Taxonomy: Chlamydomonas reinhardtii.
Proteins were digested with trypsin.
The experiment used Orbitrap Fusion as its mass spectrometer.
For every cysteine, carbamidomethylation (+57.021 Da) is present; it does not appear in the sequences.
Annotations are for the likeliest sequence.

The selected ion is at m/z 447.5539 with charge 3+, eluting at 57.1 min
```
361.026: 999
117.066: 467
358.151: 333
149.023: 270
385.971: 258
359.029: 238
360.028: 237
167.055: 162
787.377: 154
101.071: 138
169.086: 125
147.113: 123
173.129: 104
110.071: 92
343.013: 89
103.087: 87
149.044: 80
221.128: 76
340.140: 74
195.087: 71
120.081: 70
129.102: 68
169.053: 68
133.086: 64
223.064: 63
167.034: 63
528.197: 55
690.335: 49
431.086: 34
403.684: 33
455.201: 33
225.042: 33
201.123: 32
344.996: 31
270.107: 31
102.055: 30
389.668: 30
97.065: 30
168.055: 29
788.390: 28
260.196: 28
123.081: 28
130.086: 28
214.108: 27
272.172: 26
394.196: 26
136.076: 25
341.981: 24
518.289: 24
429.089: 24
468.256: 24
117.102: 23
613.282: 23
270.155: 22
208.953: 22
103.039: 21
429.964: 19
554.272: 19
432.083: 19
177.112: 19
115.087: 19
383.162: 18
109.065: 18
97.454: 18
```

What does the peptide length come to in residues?
Residues: 12.

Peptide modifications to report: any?
No reportable modification.

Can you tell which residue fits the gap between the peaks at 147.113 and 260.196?
Gap of 113.083 observed, consistent with residue mass 113.084 for leucine or isoleucine (L/I).

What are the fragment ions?
147.113: y1 +K
260.196: y2 +L
518.289: y4 +EE
690.335: y6 +GD
787.377: y7 +P
394.196: y7++
195.087: b2 +HG
358.151: b3 +Y
455.201: b4 +P
554.272: b5 +V
129.102: y1-H2O
130.086: y1-NH3
340.140: b3-H2O
102.055: E immonium
110.071: H immonium
136.076: Y immonium

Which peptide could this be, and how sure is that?
HGYPVPGDEELK
Est. probability: 0.99
Alternatives: none found

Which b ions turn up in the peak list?
b2, b3, b4 and b5.

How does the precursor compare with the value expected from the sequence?
Taking 447.5542 as the calculated m/z, the error equals -0.7 ppm.

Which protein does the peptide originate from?
Dienelactone hydrolase domain-containing protein (CHLRE_06g294000v5, A0A2K3DQG5), residues 206 to 217.

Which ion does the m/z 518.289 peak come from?
m/z 518.289 is y4: the last 4 residues (EELK), charge 1+.